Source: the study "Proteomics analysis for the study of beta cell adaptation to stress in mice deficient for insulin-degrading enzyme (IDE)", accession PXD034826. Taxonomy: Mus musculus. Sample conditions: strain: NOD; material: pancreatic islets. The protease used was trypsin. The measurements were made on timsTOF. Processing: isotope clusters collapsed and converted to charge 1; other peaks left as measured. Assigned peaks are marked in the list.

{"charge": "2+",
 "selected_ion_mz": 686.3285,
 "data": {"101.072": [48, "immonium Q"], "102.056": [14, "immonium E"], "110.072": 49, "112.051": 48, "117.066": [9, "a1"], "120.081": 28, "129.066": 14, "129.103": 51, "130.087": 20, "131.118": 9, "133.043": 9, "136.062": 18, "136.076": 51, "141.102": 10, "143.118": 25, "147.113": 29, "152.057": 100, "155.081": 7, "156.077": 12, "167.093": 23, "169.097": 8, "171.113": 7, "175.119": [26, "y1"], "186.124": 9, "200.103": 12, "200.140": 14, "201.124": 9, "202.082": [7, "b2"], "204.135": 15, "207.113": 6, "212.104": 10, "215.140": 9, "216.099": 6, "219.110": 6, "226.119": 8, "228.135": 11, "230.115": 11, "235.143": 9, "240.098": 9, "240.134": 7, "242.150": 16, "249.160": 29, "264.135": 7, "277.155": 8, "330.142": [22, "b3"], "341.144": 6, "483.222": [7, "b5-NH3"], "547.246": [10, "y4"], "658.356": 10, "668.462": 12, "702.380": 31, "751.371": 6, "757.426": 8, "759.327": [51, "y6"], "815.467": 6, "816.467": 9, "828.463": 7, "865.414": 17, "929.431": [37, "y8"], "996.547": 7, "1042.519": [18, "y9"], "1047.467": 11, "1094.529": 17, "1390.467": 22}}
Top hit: [Carbamidomethyl]-SGQLGLPDEENR
Reliability: 0.60
Close rivals: other (0.40)
Observed mass: 1370.642 Da